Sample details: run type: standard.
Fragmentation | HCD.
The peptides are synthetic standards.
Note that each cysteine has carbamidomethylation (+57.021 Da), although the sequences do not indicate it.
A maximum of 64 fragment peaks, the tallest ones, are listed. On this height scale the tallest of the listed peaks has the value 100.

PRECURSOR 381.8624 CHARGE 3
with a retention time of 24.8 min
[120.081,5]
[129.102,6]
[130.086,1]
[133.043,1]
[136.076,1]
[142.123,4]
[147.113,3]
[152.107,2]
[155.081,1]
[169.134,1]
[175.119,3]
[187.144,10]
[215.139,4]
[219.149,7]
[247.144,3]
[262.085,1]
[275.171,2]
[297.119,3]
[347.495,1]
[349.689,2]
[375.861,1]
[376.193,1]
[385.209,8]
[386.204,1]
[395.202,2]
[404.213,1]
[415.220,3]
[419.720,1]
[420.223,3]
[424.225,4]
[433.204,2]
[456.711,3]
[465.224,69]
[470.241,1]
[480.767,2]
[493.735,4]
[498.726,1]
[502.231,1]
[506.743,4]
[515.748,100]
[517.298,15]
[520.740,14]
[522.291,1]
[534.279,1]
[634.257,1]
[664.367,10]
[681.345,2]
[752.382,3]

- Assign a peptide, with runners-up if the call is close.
  LTCAFRYGR
Assignment confidence: confident, 99%
Competing matches: n/a

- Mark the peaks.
  120.081: immonium F
133.043: immonium C(cam)
136.076: immonium Y
175.119: y1
187.144: a2
215.139: b2
262.085: int. TC
349.689: y5^2+
375.861: parent-H2O^3+
376.193: parent-H2O^3+ isotope
385.209: y6^2+
395.202: y3
456.711: y7-NH3^2+
465.224: y7^2+
506.743: y8-H2O^2+
515.748: y8^2+
534.279: y4-NH3
681.345: y5-NH3
752.382: y6-NH3

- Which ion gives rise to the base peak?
  The peak at m/z 515.748 is y8^2+: the last 8 residues (TCAFRYGR), charge 2+.